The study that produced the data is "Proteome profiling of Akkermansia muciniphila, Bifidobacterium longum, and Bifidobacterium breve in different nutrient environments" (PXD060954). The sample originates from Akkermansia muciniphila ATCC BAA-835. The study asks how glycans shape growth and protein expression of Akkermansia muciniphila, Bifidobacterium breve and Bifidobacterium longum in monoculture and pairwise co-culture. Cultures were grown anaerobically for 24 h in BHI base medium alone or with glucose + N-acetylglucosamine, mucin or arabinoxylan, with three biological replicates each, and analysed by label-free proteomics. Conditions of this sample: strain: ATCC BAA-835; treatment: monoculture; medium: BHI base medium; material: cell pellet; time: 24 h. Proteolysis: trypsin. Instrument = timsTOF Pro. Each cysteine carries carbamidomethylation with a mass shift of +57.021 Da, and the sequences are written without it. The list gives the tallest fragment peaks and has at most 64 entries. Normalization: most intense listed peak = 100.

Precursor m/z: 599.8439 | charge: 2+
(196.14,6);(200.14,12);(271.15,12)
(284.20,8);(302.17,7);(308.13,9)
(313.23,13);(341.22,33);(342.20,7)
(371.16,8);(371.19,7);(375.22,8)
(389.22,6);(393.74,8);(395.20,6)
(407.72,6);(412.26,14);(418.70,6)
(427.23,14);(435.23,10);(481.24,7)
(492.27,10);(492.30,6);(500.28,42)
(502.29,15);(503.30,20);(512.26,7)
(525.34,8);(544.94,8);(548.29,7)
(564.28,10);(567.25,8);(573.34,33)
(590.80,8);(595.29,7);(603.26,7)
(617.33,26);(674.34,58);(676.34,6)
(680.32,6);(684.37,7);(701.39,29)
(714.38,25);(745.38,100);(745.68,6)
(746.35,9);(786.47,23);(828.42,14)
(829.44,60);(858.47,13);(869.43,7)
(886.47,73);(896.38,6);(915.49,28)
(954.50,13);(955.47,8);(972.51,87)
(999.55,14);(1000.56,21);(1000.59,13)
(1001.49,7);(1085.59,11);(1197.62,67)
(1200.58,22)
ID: ILGGIAGNQIDK
Assignment confidence: very strong
Mods: none
Molecular formula: C52H91N15O17
Calculated monoisotopic mass: 1197.6717 Da
Matched intensity: 35%
Bond coverage: 8 of 11
Source protein: 17 kDa surface antigen (Amuc_1310, B2URP9)
Taxon: Akkermansia muciniphila
Measured neutral mass: 1197.673 Da
Termini: one end was not made by the enzyme
Interpreted peaks: [(745.38, "y7"), (972.51, "y10"), (674.34, "y6"), (341.22, "b4"), (915.49, "y9"), (617.33, "y5"), (954.50, "y10-H2O"), (858.47, "y8"), (1085.59, "y11"), (525.34, "b6"), (371.16, "internal AGNQ"), (375.22, "y3"), (284.20, "b3")]